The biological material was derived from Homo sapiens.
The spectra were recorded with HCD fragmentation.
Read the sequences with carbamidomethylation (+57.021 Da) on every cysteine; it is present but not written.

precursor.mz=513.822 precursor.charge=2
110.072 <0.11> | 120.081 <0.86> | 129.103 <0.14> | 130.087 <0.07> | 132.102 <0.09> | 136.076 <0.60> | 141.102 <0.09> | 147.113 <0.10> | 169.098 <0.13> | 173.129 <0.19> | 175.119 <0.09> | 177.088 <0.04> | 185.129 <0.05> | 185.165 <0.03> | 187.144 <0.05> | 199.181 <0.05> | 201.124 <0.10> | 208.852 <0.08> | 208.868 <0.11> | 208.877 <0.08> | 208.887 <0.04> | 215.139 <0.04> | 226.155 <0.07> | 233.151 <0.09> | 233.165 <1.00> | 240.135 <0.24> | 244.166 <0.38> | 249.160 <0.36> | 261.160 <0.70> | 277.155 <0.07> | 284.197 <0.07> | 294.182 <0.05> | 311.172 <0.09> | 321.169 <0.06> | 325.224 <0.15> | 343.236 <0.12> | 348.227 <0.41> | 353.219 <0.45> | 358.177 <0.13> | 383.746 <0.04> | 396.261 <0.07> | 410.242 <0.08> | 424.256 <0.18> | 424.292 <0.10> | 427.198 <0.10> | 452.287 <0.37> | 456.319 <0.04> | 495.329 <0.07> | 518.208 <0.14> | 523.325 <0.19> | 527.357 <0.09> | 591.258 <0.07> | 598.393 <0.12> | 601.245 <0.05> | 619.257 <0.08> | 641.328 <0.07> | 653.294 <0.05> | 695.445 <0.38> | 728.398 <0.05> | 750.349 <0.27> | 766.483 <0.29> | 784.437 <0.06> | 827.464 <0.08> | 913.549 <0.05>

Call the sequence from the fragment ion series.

The precursor ion at m/z 513.822 carries charge 2+, so its neutral mass is 1025.629 Da.

y ions, from the C-terminus, starting at water plus a proton (19.018):
y1 147.113: +128.095 = K
y2 244.166: +97.053 = P
y3 343.236: +99.070 = V
y4 456.319: +113.083 = L/I
y5 527.357: +71.038 = A
y6 598.393: +71.036 = A
y7 695.445: +97.052 = P
y8 766.483: +71.038 = A
y9 913.549: +147.066 = F
Step from the last y ion to MH+: 113.09 = L/I

Matched peptide: LFAPAAIVPK. Calculated mass: 1025.627 Da. Caveat: nothing in these steps tells L from I.

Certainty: near certain, 99%
Assigned peaks:
ion	m/z
y1	147.113
y2	244.166
y3	343.236
y4	456.319
y5	527.357
y6	598.393
y7	695.445
y7++	348.227
y8	766.483
y8++	383.746
y9	913.549
b2	261.160
y1-H2O	129.103
y1-NH3	130.087
y2-H2O	226.155
y3-H2O	325.224
a2	233.165
internal AP-CO	141.102
internal AP	169.098
internal AI	185.129
internal APA	240.135
internal AIV	284.197
internal APAA	311.172
internal PAAI	353.219
internal PAAIV	452.287
imm(F)	120.081